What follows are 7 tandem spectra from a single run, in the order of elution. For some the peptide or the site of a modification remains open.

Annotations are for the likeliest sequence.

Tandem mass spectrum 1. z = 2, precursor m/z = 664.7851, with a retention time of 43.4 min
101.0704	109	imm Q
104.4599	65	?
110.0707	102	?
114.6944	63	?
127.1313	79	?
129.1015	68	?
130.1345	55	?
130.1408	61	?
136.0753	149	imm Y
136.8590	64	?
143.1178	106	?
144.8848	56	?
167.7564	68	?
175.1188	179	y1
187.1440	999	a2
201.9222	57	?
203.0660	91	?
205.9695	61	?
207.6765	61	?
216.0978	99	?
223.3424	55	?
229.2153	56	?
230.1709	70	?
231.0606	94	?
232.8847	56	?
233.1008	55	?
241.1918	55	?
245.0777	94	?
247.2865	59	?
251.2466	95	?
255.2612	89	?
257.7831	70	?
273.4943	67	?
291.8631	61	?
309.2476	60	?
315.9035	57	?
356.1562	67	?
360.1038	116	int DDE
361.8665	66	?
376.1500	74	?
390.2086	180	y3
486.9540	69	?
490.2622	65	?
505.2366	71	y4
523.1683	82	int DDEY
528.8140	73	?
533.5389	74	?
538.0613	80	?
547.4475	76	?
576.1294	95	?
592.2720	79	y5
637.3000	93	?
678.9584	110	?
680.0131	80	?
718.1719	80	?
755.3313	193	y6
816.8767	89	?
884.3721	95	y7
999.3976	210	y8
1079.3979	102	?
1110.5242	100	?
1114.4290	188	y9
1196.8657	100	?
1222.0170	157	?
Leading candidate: TLDDEYSDSQR
Reliability: very strong, 99%
Other possibilities: none found
Monoisotopic mass: 1327.5528 Da

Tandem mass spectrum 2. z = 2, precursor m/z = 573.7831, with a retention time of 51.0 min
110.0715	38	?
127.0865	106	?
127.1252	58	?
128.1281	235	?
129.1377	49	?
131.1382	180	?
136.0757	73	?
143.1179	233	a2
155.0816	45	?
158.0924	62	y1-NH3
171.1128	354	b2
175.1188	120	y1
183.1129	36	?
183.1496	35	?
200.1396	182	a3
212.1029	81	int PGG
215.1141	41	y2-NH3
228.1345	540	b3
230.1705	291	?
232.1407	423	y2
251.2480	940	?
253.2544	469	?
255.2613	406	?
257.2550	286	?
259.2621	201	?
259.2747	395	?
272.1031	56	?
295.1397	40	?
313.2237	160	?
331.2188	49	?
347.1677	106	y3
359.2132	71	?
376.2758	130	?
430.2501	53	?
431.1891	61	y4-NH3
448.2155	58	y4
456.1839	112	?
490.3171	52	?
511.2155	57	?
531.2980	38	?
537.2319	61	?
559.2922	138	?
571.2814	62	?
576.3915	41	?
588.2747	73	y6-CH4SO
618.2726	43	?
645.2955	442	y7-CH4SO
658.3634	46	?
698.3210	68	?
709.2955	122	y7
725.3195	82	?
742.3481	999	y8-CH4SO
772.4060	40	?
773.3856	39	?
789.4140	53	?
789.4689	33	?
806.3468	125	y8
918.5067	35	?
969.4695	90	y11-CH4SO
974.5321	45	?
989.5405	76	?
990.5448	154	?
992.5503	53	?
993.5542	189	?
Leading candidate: IGGIPGGM(ox)TDGR
Reliability: very strong, 98%
Other possibilities: none found
Monoisotopic mass: 1145.5499 Da

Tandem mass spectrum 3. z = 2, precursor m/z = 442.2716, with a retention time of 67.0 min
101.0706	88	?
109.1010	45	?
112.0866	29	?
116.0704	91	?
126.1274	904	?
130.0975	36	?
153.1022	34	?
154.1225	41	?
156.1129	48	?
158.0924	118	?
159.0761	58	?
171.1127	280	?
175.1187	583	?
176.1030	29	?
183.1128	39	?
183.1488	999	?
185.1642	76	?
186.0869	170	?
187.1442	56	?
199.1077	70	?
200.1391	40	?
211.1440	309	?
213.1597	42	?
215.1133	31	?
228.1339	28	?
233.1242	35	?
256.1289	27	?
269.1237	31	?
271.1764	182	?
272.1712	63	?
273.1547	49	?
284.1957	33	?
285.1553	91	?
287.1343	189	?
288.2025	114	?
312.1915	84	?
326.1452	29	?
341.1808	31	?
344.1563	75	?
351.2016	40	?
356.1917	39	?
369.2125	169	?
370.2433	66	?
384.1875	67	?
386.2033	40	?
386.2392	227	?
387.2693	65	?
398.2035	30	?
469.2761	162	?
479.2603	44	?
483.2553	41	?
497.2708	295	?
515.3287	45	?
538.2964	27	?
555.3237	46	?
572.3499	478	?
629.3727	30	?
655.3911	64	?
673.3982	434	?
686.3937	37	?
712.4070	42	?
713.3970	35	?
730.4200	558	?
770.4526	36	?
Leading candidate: none found

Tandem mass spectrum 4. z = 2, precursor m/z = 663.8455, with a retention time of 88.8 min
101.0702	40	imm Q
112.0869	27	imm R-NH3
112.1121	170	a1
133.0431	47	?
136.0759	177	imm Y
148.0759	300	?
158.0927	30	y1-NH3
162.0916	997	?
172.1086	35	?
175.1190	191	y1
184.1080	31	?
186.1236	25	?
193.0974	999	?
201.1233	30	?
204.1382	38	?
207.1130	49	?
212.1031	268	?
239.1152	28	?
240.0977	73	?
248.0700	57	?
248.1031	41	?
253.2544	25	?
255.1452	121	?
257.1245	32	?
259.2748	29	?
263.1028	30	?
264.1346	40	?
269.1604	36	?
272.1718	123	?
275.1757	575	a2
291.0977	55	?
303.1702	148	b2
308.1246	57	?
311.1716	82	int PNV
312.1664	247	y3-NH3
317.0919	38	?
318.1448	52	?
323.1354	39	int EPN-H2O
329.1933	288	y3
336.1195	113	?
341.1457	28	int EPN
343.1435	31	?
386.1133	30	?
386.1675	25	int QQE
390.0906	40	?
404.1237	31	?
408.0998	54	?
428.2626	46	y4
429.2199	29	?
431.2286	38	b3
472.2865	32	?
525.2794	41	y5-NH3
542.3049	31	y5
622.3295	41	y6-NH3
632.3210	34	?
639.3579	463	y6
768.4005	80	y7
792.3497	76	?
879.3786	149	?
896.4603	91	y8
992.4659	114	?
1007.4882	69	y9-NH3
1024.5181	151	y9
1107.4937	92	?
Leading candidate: (+26)-IYQQEPNVPGR
Reliability: strong, 85%
Other possibilities: none found
Monoisotopic mass: 1325.6728 Da | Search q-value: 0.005

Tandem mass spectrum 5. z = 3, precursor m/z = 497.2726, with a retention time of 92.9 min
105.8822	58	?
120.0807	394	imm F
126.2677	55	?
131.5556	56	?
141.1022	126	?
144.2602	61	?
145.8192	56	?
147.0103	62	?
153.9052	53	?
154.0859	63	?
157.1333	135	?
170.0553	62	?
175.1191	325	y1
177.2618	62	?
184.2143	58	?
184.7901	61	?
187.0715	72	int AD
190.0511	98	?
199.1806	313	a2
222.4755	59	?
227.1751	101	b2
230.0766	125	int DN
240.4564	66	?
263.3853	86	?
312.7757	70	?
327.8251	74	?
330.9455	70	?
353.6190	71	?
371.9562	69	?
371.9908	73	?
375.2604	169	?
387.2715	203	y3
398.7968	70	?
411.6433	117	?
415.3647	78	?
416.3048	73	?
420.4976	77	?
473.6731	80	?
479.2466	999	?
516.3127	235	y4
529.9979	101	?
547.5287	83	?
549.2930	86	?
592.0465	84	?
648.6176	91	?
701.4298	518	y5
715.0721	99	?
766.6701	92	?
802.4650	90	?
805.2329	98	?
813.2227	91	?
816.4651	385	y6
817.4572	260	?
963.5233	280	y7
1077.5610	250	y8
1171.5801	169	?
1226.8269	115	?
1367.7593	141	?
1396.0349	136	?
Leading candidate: ILADNFDK(cam)ELVR
Reliability: moderate, 75%
Other possibilities: none found

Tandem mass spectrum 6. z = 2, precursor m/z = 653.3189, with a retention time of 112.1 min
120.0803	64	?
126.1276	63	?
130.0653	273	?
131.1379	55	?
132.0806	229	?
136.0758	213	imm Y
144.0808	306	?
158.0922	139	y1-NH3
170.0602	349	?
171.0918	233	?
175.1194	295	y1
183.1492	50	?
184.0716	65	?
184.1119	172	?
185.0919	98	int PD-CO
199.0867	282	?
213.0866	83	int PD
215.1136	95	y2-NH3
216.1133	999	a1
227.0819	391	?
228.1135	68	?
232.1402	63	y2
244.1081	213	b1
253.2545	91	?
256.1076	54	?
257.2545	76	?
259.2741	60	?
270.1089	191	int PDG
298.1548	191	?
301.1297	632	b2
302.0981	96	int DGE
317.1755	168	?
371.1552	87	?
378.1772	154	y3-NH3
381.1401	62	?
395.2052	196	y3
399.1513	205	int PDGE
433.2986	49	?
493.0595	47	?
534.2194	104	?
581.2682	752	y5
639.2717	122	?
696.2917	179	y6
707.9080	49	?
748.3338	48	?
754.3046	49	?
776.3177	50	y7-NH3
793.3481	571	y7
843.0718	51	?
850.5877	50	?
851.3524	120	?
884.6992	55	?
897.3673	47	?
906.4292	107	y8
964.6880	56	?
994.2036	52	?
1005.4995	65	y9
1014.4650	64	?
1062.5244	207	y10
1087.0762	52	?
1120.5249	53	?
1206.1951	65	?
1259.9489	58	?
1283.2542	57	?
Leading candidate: (cam)-WGVLPDGEYGR
Reliability: strong, 85%
Other possibilities: none found
Monoisotopic mass: 1304.6150 Da | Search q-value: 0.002

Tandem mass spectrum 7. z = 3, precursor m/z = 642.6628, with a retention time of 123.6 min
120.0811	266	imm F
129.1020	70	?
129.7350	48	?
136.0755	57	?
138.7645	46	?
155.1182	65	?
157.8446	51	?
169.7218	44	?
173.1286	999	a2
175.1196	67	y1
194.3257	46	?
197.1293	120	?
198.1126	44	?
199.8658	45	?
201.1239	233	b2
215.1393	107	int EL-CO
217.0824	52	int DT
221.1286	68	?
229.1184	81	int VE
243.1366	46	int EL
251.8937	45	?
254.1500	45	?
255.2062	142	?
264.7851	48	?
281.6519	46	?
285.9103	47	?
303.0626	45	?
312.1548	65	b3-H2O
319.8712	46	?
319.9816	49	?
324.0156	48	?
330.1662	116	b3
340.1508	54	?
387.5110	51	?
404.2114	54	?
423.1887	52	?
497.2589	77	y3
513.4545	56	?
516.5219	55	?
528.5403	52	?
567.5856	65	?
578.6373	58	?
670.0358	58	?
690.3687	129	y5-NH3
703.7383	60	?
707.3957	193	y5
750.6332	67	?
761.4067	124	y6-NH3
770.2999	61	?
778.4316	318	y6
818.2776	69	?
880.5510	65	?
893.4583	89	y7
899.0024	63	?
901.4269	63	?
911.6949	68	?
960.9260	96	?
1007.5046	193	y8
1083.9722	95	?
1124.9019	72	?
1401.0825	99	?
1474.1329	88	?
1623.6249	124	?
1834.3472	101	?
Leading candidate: TVELDTFLNDAPIQH(cam)R
Reliability: moderate, 75%
Other possibilities: none found

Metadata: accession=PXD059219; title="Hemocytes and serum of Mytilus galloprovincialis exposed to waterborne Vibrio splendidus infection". Organism(s): Mytilus galloprovincialis. Conditions of this sample: run type: fraction series; material: hemocytes; tmt mix: 5 control and 5 Vibrio splendidus infected pools; fraction: high pH fraction 2. Peptides were produced with trypsin as the protease. Acquired on LTQ Orbitrap Elite.